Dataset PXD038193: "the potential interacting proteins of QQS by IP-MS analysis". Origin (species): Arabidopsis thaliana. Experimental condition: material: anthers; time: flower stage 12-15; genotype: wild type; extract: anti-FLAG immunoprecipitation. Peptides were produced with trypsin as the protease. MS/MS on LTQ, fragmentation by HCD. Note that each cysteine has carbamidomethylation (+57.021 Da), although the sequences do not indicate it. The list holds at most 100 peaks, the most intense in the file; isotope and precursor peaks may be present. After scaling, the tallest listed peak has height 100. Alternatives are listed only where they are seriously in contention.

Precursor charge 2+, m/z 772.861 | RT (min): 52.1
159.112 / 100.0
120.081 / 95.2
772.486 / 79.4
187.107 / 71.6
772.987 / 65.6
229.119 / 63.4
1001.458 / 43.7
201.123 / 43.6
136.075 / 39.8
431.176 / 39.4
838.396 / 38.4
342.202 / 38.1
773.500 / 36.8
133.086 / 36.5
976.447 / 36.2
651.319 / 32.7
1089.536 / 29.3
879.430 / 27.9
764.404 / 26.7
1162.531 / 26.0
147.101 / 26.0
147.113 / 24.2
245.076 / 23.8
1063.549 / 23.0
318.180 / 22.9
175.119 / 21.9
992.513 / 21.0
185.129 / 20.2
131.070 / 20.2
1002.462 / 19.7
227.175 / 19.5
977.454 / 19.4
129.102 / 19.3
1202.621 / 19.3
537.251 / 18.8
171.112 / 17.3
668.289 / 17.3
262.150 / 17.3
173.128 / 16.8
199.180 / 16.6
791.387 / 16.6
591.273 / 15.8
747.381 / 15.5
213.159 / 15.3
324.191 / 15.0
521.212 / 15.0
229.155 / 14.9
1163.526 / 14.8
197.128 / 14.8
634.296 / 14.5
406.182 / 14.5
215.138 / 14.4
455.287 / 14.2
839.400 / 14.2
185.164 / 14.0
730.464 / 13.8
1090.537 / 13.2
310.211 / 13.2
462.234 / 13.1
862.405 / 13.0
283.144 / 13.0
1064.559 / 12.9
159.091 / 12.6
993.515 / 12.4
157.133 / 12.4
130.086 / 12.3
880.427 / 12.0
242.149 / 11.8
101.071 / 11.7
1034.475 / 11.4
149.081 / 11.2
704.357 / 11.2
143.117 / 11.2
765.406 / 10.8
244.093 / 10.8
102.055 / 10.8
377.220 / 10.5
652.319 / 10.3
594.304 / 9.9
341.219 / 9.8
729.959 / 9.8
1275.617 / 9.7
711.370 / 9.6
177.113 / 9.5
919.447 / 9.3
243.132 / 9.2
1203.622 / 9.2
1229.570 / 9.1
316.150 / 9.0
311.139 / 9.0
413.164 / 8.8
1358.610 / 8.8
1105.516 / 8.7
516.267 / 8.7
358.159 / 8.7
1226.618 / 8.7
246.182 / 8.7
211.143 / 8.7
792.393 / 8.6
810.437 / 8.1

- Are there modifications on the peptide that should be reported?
  No modification to report.

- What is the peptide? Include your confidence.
  * SVEDIYGLMCMVK	0.99

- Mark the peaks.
  102.055 imm(E) | 129.102 y1-H2O | 130.086 y1-NH3 | 136.075 imm(Y) | 147.113 y1 | 159.112 a2 | 187.107 b2 | 229.155 y2-NH3 | 246.182 y2 | 316.150 b3 | 358.159 internal-EDI | 377.220 y3 | 413.164 b4-H2O | 431.176 b4 | 537.251 y4 | 668.289 y5 | 838.396 y7 | 839.400 y7 M+1 | 1001.458 y8 | 1002.462 y8 M+1 | 1229.570 y10 | 1358.610 y11

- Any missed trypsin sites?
  Zero missed sites.

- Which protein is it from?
  Eukaryotic translation initiation factor 3 subunit A (TIF3A1, Q9LD55), residues 253 to 265; the same sequence is also encoded elsewhere (other genes: 3).

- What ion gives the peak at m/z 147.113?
  It is y1 at m/z 147.113: the last residue (K), charge 1+.